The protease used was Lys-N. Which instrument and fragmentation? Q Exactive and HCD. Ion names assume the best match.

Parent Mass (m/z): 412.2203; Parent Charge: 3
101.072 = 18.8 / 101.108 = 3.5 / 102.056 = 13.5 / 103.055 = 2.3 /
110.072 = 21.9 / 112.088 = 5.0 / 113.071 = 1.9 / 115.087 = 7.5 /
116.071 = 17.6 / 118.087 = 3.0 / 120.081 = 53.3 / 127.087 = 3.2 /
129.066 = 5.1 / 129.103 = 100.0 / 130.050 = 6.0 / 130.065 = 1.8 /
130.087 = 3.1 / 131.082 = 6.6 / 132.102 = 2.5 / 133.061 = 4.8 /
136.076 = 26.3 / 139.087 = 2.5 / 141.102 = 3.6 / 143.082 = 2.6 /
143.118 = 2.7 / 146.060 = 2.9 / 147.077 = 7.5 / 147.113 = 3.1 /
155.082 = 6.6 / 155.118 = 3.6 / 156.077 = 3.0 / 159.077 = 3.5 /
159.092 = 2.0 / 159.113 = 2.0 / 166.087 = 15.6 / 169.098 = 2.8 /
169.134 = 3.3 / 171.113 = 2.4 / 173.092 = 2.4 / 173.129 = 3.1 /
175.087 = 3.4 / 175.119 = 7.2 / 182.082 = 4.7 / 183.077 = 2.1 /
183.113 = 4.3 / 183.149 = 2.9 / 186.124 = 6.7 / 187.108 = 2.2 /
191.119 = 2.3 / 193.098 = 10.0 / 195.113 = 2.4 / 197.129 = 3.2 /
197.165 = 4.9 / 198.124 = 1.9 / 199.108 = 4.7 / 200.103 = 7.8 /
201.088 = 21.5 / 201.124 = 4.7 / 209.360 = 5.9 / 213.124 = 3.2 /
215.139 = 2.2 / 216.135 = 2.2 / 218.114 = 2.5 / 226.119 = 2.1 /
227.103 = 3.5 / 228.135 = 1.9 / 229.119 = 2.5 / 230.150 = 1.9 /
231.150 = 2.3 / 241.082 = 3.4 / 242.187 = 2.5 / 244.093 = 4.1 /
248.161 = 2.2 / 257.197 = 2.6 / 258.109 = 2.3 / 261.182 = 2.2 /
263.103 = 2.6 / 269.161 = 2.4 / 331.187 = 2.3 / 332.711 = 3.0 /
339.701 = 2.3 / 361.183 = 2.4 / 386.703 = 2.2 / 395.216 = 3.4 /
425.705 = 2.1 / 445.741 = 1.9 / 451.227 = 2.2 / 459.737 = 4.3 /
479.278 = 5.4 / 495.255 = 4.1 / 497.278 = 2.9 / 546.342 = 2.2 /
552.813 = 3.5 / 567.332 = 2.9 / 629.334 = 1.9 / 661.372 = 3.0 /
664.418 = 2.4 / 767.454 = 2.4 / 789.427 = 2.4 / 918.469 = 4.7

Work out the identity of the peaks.
129.103 is b2²⁺, 120.081 is F immonium, 201.088 is y2-NH3, 101.072 is Q immonium, 102.056 is E immonium, 200.103 is y2-H2O, 918.469 is b8, 459.737 is b8²⁺, 101.108 is a1, 395.216 is b7²⁺, 661.372 is b6, 257.197 is b2, 218.114 is y2, 789.427 is b7, 331.187 is b6²⁺, 451.227 is b8-NH3²⁺, 386.703 is b7-NH3²⁺, 546.342 is b5

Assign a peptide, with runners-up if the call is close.
KKAAFDQEVQA 0.99